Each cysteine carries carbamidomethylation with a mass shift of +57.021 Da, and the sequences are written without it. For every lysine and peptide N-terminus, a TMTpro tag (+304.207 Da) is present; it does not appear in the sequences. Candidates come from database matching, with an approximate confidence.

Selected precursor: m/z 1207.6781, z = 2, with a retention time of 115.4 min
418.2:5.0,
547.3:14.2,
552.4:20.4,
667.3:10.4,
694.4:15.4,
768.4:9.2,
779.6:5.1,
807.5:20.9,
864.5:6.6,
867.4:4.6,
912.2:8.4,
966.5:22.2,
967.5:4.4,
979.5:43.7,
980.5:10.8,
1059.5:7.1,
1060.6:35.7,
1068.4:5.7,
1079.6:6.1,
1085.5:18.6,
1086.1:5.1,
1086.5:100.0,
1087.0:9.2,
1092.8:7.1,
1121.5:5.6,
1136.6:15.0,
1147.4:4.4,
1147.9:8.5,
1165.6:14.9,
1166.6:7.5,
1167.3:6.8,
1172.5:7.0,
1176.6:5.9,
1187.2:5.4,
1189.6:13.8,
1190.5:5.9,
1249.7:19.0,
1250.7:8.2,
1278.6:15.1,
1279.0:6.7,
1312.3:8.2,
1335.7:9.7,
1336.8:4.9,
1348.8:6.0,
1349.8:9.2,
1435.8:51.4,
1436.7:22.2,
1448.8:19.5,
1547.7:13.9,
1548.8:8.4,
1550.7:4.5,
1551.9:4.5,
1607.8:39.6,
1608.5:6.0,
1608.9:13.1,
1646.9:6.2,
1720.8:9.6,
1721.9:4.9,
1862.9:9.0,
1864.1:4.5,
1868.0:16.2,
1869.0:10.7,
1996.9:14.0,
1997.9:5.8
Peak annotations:
  552.4 y4
  667.3 y5
  768.4 y6
  867.4 y7
  966.5 y8
  1079.6 y9
  1136.6 y10
  1249.7 y11
  1348.8 y12
  1435.8 y13
  1550.7 y14
  1607.8 y15
  1720.8 y16
  1868.0 y17
  1996.9 y18
  418.2 b1
  547.3 b2
  694.4 b3
  807.5 b4
  864.5 b5
  979.5 b6
  1165.6 b8
  1278.6 b9
  1335.7 b10
  1448.8 b11
  1547.7 b12
  1646.9 b13
  1862.9 b15
  779.6 a4
  967.5 y8 iso1
  980.5 b6 iso1
  1166.6 b8 iso1
  1250.7 y11 iso1
  1336.8 b10 iso1
  1436.7 y13 iso1
  1548.8 b12 iso1
  1551.9 y14 iso1
  1721.9 y16 iso1
  1869.0 y17 iso1
  1997.9 y18 iso1
Candidates:
1) LEFLGDSVLGLVVTDTLYR - near certain
Mods: only the fixed ones
Share of listed intensity explained: 64%
Cleavages seen: 15 of 18
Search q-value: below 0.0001

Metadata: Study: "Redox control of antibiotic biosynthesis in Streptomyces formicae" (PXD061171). The sample originates from Streptomyces formicae. Sample details: material: whole-cell biomass; medium: SFM agar; time: 5 days growth. The protein sample was treated with trypsin for digestion. Peptides were fragmented with CID and the spectra were recorded on Orbitrap Eclipse. Fragment m/z values are accurate only to about 0.5.